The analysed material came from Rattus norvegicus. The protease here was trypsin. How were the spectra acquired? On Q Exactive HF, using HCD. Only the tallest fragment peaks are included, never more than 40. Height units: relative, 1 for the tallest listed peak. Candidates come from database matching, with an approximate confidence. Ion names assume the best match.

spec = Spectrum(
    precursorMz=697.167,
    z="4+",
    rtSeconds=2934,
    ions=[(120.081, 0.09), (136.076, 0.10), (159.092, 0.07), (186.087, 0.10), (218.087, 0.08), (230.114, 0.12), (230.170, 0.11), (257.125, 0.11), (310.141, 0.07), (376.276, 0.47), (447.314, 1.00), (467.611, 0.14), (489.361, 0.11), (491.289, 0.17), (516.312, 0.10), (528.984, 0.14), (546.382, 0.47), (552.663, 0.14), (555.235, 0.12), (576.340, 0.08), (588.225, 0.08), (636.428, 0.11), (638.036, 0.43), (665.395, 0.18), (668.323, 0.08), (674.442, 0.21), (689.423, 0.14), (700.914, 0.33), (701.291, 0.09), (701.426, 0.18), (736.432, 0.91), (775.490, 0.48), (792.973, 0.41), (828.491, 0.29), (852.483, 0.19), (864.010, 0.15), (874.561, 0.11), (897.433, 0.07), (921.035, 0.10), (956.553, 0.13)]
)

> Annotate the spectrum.
186.09 AN internal, 230.11 TQ internal, 230.17 cleaved tag, 257.13 ANA internal, 376.28 y1, 447.31 y2, 516.31 b5++, 546.38 y3, 665.40 b8++, 674.44 y4, 700.91 b9++, 736.43 b10++, 775.49 y5, 792.97 b11++, 828.49 b12++, 864.01 b13++, 874.56 y6, 921.04 b14++, 956.55 b15++

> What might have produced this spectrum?
[TMT6plex]-SK[TMT6plex]LEDIANAALAANAVTQVAK[TMT6plex]
Confidence in the match: 99%